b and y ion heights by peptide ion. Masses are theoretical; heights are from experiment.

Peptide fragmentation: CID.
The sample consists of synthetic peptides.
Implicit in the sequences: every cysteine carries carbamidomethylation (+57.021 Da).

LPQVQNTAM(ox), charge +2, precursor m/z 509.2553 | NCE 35
166.053 <62> "y1"
211.144 <10> "b2"
237.090 <10> "y2"
338.138 <9> "y3"
339.203 <10> "b3"
438.271 <18> "b4"
452.181 <31> "y4"
566.330 <40> "b5"
580.240 <19> "y5"
679.308 <2> "y6"
680.373 <17> "b6"
781.420 <15> "b7"
807.367 <1> "y7"
852.457 <100> "b8"
904.419 <1> "y8"

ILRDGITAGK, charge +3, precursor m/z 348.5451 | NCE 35
138.089 <1> "y3 2+"
147.113 <2> "y1"
188.613 <18> "y4 2+"
192.142 <1> "b3 2+"
204.134 <7> "y2"
227.175 <5> "b2"
245.155 <1> "y5 2+"
249.655 <4> "b4 2+"
273.666 <1> "y6 2+"
275.171 <17> "y3"
278.166 <1> "b5 2+"
331.179 <1> "y7 2+"
334.708 <11> "b6 2+"
376.219 <66> "y4"
383.277 <3> "b3"
385.232 <6> "b7 2+"
409.230 <53> "y8 2+"
420.751 <2> "b8 2+"
449.261 <1> "b9 2+"
465.772 <100> "y9 2+"
489.303 <1> "y5"
498.303 <1> "b4"
546.325 <2> "y6"
555.325 <15> "b5"
661.352 <1> "y7"
668.409 <10> "b6"
769.457 <1> "b7"
817.453 <1> "y8"

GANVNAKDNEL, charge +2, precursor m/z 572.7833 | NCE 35
243.109 <13> "b3"
261.145 <2> "y2"
328.180 <1> "b7 2+"
342.177 <22> "b4"
345.177 <1> "y6 2+"
375.187 <2> "y3"
385.693 <1> "b8 2+"
402.198 <1> "y7 2+"
451.733 <1> "y8 2+"
456.220 <8> "b5"
490.214 <15> "y4"
507.236 <100> "b10 2+"
508.754 <20> "y9 2+"
527.257 <13> "b6"
544.273 <1> "y10 2+"
618.309 <16> "y5"
655.352 <4> "b7"
689.346 <19> "y6"
770.379 <4> "b8"
803.389 <57> "y7"
884.422 <7> "b9"
902.458 <7> "y8"
1013.465 <9> "b10"
1016.501 <1> "y9"

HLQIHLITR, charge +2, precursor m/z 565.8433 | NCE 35
175.119 <3> "y1"
246.650 <1> "b4 2+"
251.150 <38> "b2"
276.167 <6> "y2"
315.180 <1> "b5 2+"
320.200 <2> "y5 2+"
379.209 <5> "b3"
389.251 <6> "y3"
428.264 <2> "b7 2+"
440.772 <1> "y7 2+"
478.787 <1> "b8 2+"
492.293 <12> "b4"
497.314 <38> "y8 2+"
502.335 <9> "y4"
629.352 <5> "b5"
639.394 <29> "y5"
742.436 <5> "b6"
752.478 <32> "y6"
855.520 <4> "b7"
880.536 <100> "y7"
956.568 <2> "b8"
993.620 <11> "y8"

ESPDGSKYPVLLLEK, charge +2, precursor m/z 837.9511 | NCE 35
276.155 <5> "y2"
314.135 <1> "b3"
351.159 <1> "b7 2+"
389.239 <13> "y3"
406.268 <1> "y7 2+"
429.162 <2> "b4"
481.217 <1> "b9 2+"
486.183 <1> "b5"
487.800 <1> "y8 2+"
502.324 <10> "y4"
530.751 <1> "b10 2+"
573.215 <4> "b6"
587.293 <2> "b11 2+"
595.363 <1> "y10 2+"
615.408 <9> "y5"
623.874 <28> "y11 2+"
643.835 <4> "b12 2+"
681.387 <3> "y12 2+"
700.377 <2> "b13 2+"
701.310 <4> "b7"
714.476 <3> "y6"
729.914 <100> "y13 2+"
764.898 <7> "b14 2+"
773.430 <42> "y14 2+"
811.529 <49> "y7"
864.373 <5> "b8"
961.426 <1> "b9"
974.592 <40> "y8"
1060.495 <4> "b10"
1102.687 <13> "y9"
1173.579 <6> "b11"
1189.719 <5> "y10"
1246.741 <17> "y11"
1286.663 <7> "b12"
1361.767 <3> "y12"
1399.747 <6> "b13"
1458.820 <2> "y13"
1528.789 <6> "b14"
1545.852 <1> "y14"

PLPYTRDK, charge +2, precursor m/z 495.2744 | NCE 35
147.113 <2> "y1"
211.144 <22> "b2"
260.148 <1> "y4 2+"
262.140 <19> "y2"
308.197 <1> "b3"
390.206 <82> "y6 2+"
418.241 <1> "y3"
422.222 <1> "b7 2+"
446.748 <8> "y7 2+"
471.260 <1> "b4"
519.289 <2> "y4"
572.308 <1> "b5"
682.352 <3> "y5"
728.409 <10> "b6"
779.405 <100> "y6"
843.436 <6> "b7"
892.489 <1> "y7"

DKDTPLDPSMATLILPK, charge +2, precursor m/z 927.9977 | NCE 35
357.250 <6> "y3"
359.156 <2> "b3"
460.204 <7> "b4"
470.334 <4> "y4"
485.230 <2> "b9 2+"
487.291 <7> "y9 2+"
535.818 <1> "y10 2+"
550.750 <3> "b10 2+"
557.257 <3> "b5"
583.418 <3> "y5"
586.269 <6> "b11 2+"
593.331 <2> "y11 2+"
636.792 <5> "b12 2+"
670.341 <3> "b6"
684.465 <11> "y6"
693.334 <6> "b13 2+"
698.399 <5> "y13 2+"
749.877 <8> "b14 2+"
755.503 <6> "y7"
785.368 <64> "b7"
806.419 <11> "b15 2+"
806.437 <11> "y15 2+"
854.945 <16> "b16 2+"
870.484 <22> "y16 2+"
882.420 <20> "b8"
886.543 <21> "y8"
969.452 <1> "b9"
973.575 <3> "y9"
1070.628 <100> "y10"
1100.493 <6> "b10"
1171.530 <2> "b11"
1185.655 <11> "y11"
1272.578 <2> "b12"
1298.739 <4> "y12"
1385.662 <4> "b13"
1395.792 <42> "y13"
1496.839 <7> "y14"
1498.746 <10> "b14"
1611.830 <26> "b15"
1611.866 <26> "y15"
1708.883 <3> "b16"

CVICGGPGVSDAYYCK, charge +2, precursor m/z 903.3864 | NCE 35
260.106 <7> "b2"
307.143 <19> "y2"
373.190 <27> "b3"
470.207 <48> "y3"
503.221 <5> "y8 2+"
533.221 <18> "b4"
580.258 <1> "y10 2+"
590.242 <7> "b5"
633.270 <37> "y4"
637.280 <1> "y12 2+"
647.264 <31> "b6"
704.307 <42> "y5"
717.295 <44> "y13 2+"
744.317 <1> "b7"
773.837 <70> "y14 2+"
801.338 <10> "b8"
819.334 <22> "y6"
906.366 <2> "y7"
987.439 <15> "b10"
1005.435 <7> "y8"
1062.456 <6> "y9"
1102.466 <15> "b11"
1159.509 <100> "y10"
1173.503 <16> "b12"
1216.530 <49> "y11"
1273.552 <95> "y12"
1336.566 <41> "b13"
1433.582 <82> "y13"
1499.629 <19> "b14"
1546.667 <40> "y14"
1659.660 <12> "b15"

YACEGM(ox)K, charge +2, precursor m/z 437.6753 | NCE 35
147.113 <8> "y1"
235.108 <35> "b2"
294.148 <3> "y2"
320.625 <15> "y5 2+"
351.170 <14> "y3"
356.144 <6> "y6 2+"
395.138 <15> "b3"
480.212 <11> "y4"
524.181 <5> "b4"
581.202 <8> "b5"
640.243 <100> "y5"
711.280 <19> "y6"
728.238 <9> "b6"

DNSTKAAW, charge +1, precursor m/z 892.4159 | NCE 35
317.109 <2> "b3"
347.171 <1> "y3"
418.157 <8> "b4"
475.266 <12> "y4"
546.252 <14> "b5"
576.314 <4> "y5"
617.289 <57> "b6"
663.346 <9> "y6"
688.326 <91> "b7"
777.389 <100> "y7"

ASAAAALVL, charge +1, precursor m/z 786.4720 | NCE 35
230.114 <1> "b3"
231.170 <1> "y2"
301.151 <1> "b4"
344.254 <1> "y3"
372.188 <1> "b5"
415.292 <1> "y4"
443.225 <5> "b6"
486.329 <1> "y5"
556.309 <34> "b7"
557.366 <1> "y6"
628.403 <1> "y7"
655.377 <100> "b8"
715.435 <1> "y8"

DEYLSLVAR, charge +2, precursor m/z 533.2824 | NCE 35
175.119 <8> "y1"
229.658 <1> "y4 2+"
245.077 <42> "b2"
246.156 <27> "y2"
273.174 <1> "y5 2+"
345.224 <35> "y3"
408.140 <50> "b3"
411.248 <9> "y7 2+"
458.309 <31> "y4"
475.769 <3> "y8 2+"
521.224 <55> "b4"
545.341 <100> "y5"
608.256 <17> "b5"
658.425 <63> "y6"
721.340 <17> "b6"
820.409 <22> "b7"
821.488 <83> "y7"
891.446 <7> "b8"

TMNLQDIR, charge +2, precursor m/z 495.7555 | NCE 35
175.119 <5> "y1"
233.095 <21> "b2"
266.148 <1> "y4 2+"
288.203 <29> "y2"
347.138 <7> "b3"
379.711 <7> "y6 2+"
403.230 <12> "y3"
445.232 <5> "y7 2+"
460.222 <12> "b4"
531.289 <23> "y4"
588.281 <4> "b5"
644.373 <16> "y5"
703.308 <20> "b6"
758.416 <100> "y6"
816.392 <3> "b7"
889.456 <1> "y7"

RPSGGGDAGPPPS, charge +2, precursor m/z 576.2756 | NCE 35
203.103 <9> "y2"
254.161 <5> "b2"
300.155 <50> "y3"
314.146 <1> "b7 2+"
341.193 <1> "b3"
378.175 <1> "b9 2+"
397.208 <68> "y4"
398.215 <11> "b4"
426.702 <27> "b10 2+"
454.230 <18> "y5"
455.236 <4> "b5"
475.228 <100> "b11 2+"
512.258 <1> "b6"
523.754 <27> "b12 2+"
525.267 <9> "y6"
627.284 <15> "b7"
640.294 <1> "y7"
697.315 <1> "y8"
698.322 <28> "b8"
754.337 <1> "y9"
755.343 <92> "b9"
811.358 <2> "y10"
852.396 <71> "b10"
898.390 <5> "y11"
949.449 <6> "b11"
995.443 <1> "y12"